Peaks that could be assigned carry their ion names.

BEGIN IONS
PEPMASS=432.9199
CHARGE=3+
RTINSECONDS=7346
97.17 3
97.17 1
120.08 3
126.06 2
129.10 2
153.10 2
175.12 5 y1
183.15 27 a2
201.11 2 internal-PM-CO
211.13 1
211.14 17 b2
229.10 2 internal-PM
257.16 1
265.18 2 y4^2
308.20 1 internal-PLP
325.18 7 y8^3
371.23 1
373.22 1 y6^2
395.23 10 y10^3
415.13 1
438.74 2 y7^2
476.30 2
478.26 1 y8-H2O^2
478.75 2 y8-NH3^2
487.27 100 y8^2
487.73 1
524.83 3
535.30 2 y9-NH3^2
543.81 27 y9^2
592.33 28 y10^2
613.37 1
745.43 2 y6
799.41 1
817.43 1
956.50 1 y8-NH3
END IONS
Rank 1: LPLPMSEVVRR
Estimated confidence: 0.99
Molecular formula: C57H101N17O15S | Calculated mass: 1295.7384 Da | Backbone bonds with an ion: 7 of 10 | Neutral mass: 1295.738 Da | Stretches of unproven order: S6-E7, V8-R10

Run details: The sample was sourced from Drosophila melanogaster. Sample details: strain: S2R+; material: cells; genotype: control knockdown (lacZ dsRNA). Proteins were proteolysed with trypsin. Instrument and fragmentation method: Q Exactive Plus, HCD.